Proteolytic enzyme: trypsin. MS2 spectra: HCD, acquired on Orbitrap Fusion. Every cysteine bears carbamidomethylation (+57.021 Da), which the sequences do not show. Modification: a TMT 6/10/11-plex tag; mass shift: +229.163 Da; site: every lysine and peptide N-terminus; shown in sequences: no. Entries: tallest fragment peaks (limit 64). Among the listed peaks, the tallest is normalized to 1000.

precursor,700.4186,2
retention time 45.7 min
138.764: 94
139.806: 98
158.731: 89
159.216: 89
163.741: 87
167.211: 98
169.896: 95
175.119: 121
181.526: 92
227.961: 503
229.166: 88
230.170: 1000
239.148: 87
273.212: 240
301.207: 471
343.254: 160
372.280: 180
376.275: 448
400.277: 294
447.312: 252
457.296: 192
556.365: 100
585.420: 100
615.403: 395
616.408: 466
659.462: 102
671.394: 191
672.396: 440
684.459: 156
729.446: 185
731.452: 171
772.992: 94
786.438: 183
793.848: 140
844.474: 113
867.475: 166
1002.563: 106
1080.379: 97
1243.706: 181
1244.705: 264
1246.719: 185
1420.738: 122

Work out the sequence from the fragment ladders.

In neutral form, the 2+ precursor at m/z 700.4186 has a mass of 1398.823 Da.

Beginning at water plus a proton (19.018), read the y ions from the C-terminus:
y1 376.275: +357.257 = K(+229.16)
y2 447.312: +71.037 = A
y4 615.403: +168.091 = a gap that may be A + P (this step gives no order)
y5 729.446: +114.043 = N
y6 844.474: +115.028 = D
Step from the last y ion to MH+: 555.36 = a gap, left open

b ladder (N-terminus first), start = proton (1.007):
b1 301.207: +300.200 = A with the terminal +229.16
b2 400.277: +99.070 = V
b3 457.296: +57.019 = G
b4 556.365: +99.069 = V
b5 671.394: +115.029 = D

These steps get as far as AVGVDN[gap 168.091]AK, leaving the gaps open.

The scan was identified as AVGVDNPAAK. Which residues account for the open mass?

168.091 Da is PA, whose residues add up to 168.090.
Total: 1398.824 Da calculated, 1398.823 Da from the precursor.

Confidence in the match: 99%
Peak labels: 230.170 = cleaved tag, 273.212 = a1, 301.207 = b1, 372.280 = a2, 376.275 = y1, 400.277 = b2, 447.312 = y2, 457.296 = b3, 556.365 = b4, 615.403 = y4, 671.394 = b5, 729.446 = y5, 844.474 = y6